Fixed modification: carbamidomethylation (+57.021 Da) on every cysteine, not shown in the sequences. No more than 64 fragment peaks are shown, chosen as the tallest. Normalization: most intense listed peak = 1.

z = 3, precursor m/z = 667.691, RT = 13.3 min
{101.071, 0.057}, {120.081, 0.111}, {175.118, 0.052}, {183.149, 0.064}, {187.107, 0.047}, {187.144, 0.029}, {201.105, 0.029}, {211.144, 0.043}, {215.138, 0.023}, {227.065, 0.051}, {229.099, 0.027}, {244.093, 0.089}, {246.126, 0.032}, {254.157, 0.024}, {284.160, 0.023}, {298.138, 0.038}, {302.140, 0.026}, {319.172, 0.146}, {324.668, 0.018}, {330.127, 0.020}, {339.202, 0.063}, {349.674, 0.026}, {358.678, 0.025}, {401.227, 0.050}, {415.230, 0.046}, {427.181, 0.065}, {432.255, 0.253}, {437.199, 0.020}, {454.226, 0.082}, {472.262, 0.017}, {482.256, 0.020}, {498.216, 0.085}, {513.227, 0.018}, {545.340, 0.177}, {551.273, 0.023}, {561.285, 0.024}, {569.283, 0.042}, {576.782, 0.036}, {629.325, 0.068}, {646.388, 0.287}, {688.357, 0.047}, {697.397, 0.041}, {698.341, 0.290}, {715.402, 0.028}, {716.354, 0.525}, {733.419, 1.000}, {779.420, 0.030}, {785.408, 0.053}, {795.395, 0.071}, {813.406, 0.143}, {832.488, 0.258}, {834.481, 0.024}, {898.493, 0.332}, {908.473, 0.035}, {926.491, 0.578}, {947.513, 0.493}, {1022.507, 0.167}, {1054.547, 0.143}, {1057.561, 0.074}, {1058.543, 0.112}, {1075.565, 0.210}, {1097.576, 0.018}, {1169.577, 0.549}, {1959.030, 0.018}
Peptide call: FPRPMSPLQDVSTIIGSR
Probability: 99%
PTMs: none
Molecular formula: C88H145N25O26S
Cleavages seen: 13 of 17
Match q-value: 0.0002
Precursor neutral mass: 2000.051 Da
Stretches of unproven order: F1-R3, P4-M5, G16-S17
Interpreted peaks: Q immonium at 101.071 | F immonium at 120.081 | y(1) at 175.118 | internal-PL-CO at 183.149 | internal-VS at 187.107 | internal-TI-CO at 187.144 | internal-PM-CO at 201.105 | internal-PL at 211.144 | internal-TI at 215.138 | internal-PM at 229.099 | internal-QD at 244.093 | y(3) at 319.172 | internal-PLQ at 339.202 | b(6)-H2O^2+ at 349.674 | b(6)^2+ at 358.678 | b(3) at 401.227 | y(4)-NH3 at 415.230 | y(4) at 432.255 | internal-PLQD at 454.226 | internal-PRPM at 482.256 | y(5) at 545.340 | internal-PRPMS at 569.283 | b(10)-NH3^2+ at 576.782 | b(5) at 629.325 | y(6) at 646.388 | a(6) at 688.357 | b(6)-H2O at 698.341 | y(7)-H2O at 715.402 | b(6) at 716.354 | y(7) at 733.419 | b(14)^2+ at 785.408 | b(7)-H2O at 795.395 | b(7) at 813.406 | y(8) at 832.488 | a(8) at 898.493 | b(8)-H2O at 908.473 | b(8) at 926.491 | y(9) at 947.513 | b(9) at 1054.547 | y(10)-H2O at 1057.561 | y(10)-NH3 at 1058.543 | y(10) at 1075.565 | b(10) at 1169.577

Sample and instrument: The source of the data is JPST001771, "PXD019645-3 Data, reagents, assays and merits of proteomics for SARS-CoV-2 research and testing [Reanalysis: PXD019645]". Sample details: material: cells. Protease: trypsin. Instrument: Orbitrap Fusion Lumos.